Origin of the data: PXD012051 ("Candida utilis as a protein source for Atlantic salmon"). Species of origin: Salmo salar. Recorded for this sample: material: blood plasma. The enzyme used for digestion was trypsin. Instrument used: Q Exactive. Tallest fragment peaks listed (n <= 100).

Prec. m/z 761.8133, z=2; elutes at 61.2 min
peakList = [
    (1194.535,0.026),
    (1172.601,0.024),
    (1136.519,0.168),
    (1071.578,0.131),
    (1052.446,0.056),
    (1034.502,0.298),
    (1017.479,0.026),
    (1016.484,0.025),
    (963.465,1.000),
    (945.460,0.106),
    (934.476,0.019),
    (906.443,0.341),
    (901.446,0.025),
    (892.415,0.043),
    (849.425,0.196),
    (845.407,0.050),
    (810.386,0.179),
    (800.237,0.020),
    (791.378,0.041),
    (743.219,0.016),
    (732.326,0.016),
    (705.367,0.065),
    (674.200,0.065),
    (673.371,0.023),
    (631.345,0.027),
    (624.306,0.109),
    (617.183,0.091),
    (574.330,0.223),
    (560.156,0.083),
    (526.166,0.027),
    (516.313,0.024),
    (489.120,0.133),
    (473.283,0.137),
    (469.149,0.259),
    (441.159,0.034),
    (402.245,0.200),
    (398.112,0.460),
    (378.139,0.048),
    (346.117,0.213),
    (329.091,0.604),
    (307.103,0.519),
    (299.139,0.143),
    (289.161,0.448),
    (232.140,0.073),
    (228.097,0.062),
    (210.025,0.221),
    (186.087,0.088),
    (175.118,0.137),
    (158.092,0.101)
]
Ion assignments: 175.118: y(1) +R; 232.140: y(2) +G; 289.161: y(3) +G; 402.245: y(4) +L; 473.283: y(5) +A; 574.330: y(6) +T; 705.367: y(7) +M; 849.425: y(9) +SG; 906.443: y(10) +G; 963.465: y(11) +G; 1034.502: y(12) +A; 1194.535: y(13) +C(+57.02); 329.091: b(3) +(-17.03)-QGC(+57.02); 489.120: b(4) +C(+57.02); 560.156: b(5) +A; 617.183: b(6) +G; 674.200: b(7) +G; 158.092: y(1)-NH3; 945.460: y(11)-H2O; 1016.484: y(12)-H2O; 1017.479: y(12)-NH3; 743.219: b(8)-H2O; 800.237: b(9)-H2O; 186.087: int. AGG; 346.117: int. C(+57.02)AGG
Interpretation: (-17.03)-QGC(+57.02)C(+57.02)AGGSGMTALGGR, probability 99%
Precursor error: -0.1 ppm; Intensity explained: 64%; Cleavages seen: 12 of 15; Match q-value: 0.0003; Precursor neutral mass: 1521.612 Da; Order taken from the database: Q1-C3, S8-G9